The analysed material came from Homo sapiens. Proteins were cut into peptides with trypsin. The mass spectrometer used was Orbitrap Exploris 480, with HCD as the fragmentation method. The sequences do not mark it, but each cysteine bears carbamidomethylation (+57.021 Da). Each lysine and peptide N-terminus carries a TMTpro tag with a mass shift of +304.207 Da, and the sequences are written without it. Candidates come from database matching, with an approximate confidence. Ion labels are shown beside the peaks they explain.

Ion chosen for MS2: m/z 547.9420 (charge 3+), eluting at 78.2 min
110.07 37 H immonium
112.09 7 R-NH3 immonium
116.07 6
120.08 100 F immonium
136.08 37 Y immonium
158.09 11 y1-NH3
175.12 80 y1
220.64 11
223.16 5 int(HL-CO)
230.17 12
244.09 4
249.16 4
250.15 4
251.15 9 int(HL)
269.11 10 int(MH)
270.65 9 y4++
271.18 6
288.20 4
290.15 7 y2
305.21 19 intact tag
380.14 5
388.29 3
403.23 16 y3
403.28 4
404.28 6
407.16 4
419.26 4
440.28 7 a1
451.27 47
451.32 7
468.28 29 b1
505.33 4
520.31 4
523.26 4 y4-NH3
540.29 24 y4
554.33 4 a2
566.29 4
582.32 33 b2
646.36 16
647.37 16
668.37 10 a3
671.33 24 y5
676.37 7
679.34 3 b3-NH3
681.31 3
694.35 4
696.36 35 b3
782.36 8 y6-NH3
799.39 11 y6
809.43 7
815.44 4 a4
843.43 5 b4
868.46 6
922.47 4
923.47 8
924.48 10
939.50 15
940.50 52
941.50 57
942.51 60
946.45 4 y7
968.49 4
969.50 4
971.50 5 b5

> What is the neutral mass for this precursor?
1640.804 Da, found by subtracting 1.00728 from the m/z and multiplying the difference by 3.

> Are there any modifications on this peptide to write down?
No, there is none to report.

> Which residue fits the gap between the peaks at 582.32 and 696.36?
Delta = 114.04; match: asparagine (N) (residue mass 114.04).

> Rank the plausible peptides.
1. YNNFQMHLDR	99%

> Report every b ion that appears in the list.
b1, b2, b3, b4 and b5.

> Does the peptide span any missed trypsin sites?
Missed sites: 0.